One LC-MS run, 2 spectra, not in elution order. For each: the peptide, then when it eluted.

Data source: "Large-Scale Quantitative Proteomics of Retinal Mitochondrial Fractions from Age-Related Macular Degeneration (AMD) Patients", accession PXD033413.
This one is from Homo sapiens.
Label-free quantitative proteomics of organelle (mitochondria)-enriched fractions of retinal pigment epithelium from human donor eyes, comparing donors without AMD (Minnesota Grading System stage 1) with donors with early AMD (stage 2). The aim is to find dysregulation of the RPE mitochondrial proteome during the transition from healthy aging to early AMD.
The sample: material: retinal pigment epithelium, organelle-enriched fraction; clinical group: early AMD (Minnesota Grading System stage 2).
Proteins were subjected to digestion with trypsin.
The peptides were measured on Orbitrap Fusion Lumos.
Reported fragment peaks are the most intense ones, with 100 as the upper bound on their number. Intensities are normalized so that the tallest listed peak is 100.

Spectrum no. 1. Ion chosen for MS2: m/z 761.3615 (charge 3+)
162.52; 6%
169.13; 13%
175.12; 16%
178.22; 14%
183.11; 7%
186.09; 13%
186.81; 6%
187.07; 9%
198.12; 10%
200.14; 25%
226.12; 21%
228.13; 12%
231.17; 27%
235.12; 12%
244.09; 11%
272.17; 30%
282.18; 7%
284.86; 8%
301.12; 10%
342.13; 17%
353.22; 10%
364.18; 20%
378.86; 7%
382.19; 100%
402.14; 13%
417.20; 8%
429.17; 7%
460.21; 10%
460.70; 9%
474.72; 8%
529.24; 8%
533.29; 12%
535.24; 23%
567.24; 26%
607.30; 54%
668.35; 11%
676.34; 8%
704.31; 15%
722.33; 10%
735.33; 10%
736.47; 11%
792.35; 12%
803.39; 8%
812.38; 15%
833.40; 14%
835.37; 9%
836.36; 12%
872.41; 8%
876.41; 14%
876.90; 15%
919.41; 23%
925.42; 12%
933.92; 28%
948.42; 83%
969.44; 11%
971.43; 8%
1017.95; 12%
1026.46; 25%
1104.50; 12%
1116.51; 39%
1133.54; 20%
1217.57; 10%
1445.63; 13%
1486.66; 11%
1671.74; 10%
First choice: LMHPQPEDPAKESYQDANLV
Certainty: 0.99
Peaks accounted for: 231.17 -> y2; 382.19 -> b3; 607.30 -> b5; 833.40 -> b7; 417.20 -> b7^2+; 948.42 -> b8; 474.72 -> b8^2+; 1116.51 -> b10; 812.38 -> b14^2+; 876.41 -> b15^2+; 933.92 -> b16^2+; 969.44 -> b17^2+; 1026.46 -> b18^2+; 364.18 -> b3-18; 722.33 -> b13-17^2+; 925.42 -> b16-17^2+; 1017.95 -> b18-17^2+; 186.09 -> AN internal; 187.07 -> DA internal; 198.12 -> PQ-28 internal; 200.14 -> AK internal; 226.12 -> PQ internal; 228.13 -> NL internal; 235.12 -> HP internal; 244.09 -> QD internal; 301.12 -> DAN internal; 342.13 -> PED internal; 429.17 -> QDAN internal; 567.24 -> PQPED internal
Eluted at 59.0 min

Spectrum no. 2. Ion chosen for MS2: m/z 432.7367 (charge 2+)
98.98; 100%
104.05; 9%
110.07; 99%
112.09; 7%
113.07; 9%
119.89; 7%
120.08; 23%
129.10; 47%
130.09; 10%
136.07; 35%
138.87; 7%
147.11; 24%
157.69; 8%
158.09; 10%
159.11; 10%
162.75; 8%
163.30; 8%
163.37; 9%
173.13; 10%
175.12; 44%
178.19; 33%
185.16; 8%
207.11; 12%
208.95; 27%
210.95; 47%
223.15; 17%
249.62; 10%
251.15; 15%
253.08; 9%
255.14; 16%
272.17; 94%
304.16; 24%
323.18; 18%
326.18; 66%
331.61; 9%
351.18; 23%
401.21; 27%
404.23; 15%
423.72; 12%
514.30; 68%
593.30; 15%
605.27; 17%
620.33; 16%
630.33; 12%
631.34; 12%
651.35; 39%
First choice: GGVHIEPR
Certainty: 0.99
Peaks accounted for: 175.12 -> y1; 272.17 -> y2; 401.21 -> y3; 514.30 -> y4; 651.35 -> y5; 326.18 -> y5^2+; 404.23 -> y7^2+; 351.18 -> b4; 593.30 -> b6; 158.09 -> y1-17; 255.14 -> y2-17; 323.18 -> a4; 223.15 -> HI-28 internal; 251.15 -> HI internal; 110.07 -> imm(H); 112.09 -> imm(R-17)
Eluted at 24.0 min